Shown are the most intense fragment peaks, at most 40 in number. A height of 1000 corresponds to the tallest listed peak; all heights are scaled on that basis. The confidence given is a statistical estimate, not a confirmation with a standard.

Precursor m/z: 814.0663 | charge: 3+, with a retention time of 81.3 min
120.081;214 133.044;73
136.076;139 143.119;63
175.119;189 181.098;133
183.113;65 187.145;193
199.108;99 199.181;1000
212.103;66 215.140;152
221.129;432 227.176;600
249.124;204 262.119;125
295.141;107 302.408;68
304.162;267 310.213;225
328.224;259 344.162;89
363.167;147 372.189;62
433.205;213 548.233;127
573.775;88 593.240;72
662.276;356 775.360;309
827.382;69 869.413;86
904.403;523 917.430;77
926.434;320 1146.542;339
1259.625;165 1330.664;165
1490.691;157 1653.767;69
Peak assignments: 175.119 (y1 +R), 304.162 (y2 +E), 433.205 (y3 +E), 548.233 (y4 +D), 662.276 (y5 +N), 775.360 (y6 +L), 904.403 (y7 +E), 1146.542 (y8 +K[GG]), 573.775 (y8^2), 1259.625 (y9 +L), 1330.664 (y10 +A), 1490.691 (y11 +C[Carbamidomethyl]), 1653.767 (y12 +Y), 827.382 (y12^2), 926.434 (y14^2 +PT), 227.176 (b2 +LL), 328.224 (b3 +T), 917.430 (y14-H2O^2), 310.213 (b3-H2O), 199.181 (a2), 181.098 (int. PT-H2O), 187.145 (int. LT-CO), 199.108 (int. PT), 212.103 (int. NP), 215.140 (int. LT), 221.129 (int. TF-CO), 249.124 (int. TF), 262.119 (int. FN), 363.167 (int. TFN), 372.189 (int. K[GG]E), 593.240 (int. PTYC[Carbamidomethyl]A), 120.081 (imm. F), 133.044 (imm. C(cam)), 136.076 (imm. Y)
Candidate sequences: {"LLTFNPTYC[Carbamidomethyl]ALK[GG]ELNDEER": "confident"}
Calculated monoisotopic mass: 2439.1740 Da; Precursor error: +1.2 ppm; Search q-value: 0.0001; Species: Homo sapiens; Residues whose order the peaks leave open: F4-N5, P6-T7

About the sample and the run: The sample comes from Homo sapiens. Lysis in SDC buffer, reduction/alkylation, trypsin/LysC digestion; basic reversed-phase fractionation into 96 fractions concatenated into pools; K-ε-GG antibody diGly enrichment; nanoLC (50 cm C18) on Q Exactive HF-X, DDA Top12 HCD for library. Experimental condition: strain: U2OS; material: cells; treatment: MG132 (proteasome inhibitor); dose: 10 µM; time: 4 h; medium: DMEM with 10% fetal bovine serum; extract: diGly (K-ε-GG) antibody enrichment; fraction: pool P2. Enzyme: trypsin. Fragmentation method: HCD.